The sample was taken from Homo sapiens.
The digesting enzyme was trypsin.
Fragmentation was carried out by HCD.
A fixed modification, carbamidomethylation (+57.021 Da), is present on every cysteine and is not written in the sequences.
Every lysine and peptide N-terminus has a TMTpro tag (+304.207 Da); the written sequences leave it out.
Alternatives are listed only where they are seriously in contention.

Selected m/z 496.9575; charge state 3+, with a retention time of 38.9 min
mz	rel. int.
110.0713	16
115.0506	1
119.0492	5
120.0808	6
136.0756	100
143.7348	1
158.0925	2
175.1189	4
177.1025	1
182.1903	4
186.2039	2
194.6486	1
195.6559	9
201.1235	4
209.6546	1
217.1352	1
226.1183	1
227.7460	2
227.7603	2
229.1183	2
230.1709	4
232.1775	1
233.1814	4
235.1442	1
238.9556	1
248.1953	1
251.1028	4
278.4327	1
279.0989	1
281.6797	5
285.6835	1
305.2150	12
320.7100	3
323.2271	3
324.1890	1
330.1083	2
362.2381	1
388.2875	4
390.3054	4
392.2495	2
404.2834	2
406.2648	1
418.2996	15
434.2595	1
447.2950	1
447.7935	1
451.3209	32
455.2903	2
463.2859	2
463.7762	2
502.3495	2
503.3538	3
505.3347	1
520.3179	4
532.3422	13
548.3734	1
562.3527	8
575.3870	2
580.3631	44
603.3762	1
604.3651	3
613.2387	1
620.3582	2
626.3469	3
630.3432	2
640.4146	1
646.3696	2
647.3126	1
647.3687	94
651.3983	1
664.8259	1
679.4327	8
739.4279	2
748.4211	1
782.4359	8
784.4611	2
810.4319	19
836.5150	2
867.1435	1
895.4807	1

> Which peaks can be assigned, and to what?
451.3209 is y1; 580.3631 is y2; 679.4327 is y3; 418.2996 is b1; 532.3422 is b2; 647.3687 is b3; 810.4319 is b4; 562.3527 is y2-H2O; 281.6797 is y2-H2O^2; 630.3432 is b3-NH3; 390.3054 is a1; 782.4359 is a4; 201.1235 is internal VE-CO; 229.1183 is internal VE; 251.1028 is internal DY-CO; 279.0989 is internal DY; 136.0756 is imm. Y; 305.2150 is tag ion

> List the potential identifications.
INDYVEK (confidence 0.95)

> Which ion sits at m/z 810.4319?
Identity of m/z 810.4319: b4 - the first 4 residues (INDY), charge 1+.